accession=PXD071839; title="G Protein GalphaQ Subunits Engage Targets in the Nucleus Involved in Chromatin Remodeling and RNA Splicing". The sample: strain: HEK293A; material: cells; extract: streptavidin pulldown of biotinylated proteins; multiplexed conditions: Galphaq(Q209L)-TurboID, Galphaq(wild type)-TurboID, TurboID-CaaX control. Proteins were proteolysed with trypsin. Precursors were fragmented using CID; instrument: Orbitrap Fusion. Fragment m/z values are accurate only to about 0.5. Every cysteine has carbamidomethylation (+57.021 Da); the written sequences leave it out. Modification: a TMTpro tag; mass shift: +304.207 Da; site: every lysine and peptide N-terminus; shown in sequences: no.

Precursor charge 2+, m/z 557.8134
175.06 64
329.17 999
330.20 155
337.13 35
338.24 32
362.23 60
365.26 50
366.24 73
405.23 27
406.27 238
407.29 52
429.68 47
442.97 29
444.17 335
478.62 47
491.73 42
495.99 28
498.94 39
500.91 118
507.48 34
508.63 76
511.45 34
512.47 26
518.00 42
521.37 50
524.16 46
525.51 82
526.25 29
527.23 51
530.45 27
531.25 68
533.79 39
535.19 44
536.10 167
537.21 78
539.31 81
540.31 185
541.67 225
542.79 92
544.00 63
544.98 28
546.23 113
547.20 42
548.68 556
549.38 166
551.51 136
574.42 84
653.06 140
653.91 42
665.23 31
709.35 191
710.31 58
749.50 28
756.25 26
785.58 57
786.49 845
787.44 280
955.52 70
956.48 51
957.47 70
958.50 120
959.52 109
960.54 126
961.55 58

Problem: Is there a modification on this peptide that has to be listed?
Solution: Negative.

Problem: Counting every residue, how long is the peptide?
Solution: It has 8 residues.

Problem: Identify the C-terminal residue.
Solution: That is arginine (R).

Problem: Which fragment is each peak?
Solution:
175.06	y1
329.17	y3
406.27	b1
407.29	b1 13C
444.17	y4
524.16	y5-NH3
546.23	a3
548.68	parent-H2O(2+)
574.42	b3
709.35	y7
710.31	y7 13C
786.49	b5
787.44	b5 13C

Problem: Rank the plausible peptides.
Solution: {"TPAPDGPR": "95%"}

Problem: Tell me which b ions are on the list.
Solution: b1, b3 and b5.